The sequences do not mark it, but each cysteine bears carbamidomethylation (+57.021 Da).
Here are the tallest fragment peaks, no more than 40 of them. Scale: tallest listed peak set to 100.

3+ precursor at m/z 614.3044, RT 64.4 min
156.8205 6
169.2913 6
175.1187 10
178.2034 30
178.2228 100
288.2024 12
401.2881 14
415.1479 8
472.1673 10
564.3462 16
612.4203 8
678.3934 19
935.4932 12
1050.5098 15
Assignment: CQK[+114.0429]FIDEQNYILR, probability 99%
PTMs: a diglycine remnant of ubiquitin on K3; Formula: C80H125N23O25S; Theoretical neutral mass: 1839.8938 Da; Precursor error: -1.3 ppm; Cleavages seen: 7 of 12; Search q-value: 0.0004; Species: Homo sapiens; Precursor neutral mass: 1839.891 Da
Peak assignments: 175.1187 y1, 288.2024 y2, 401.2881 y3, 564.3462 y4, 678.3934 y5, 935.4932 y7, 1050.5098 y8

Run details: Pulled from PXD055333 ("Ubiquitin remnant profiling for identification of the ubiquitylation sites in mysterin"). Material from Homo sapiens was analysed. The sample: strain: HEK293T; material: cells; genotype: mysterin RING finger mutant (H4014N) overexpression; extract: K-ε-GG ubiquitin remnant peptide enrichment. Proteolysis was carried out with trypsin. Acquisition: HCD on Orbitrap Fusion Lumos.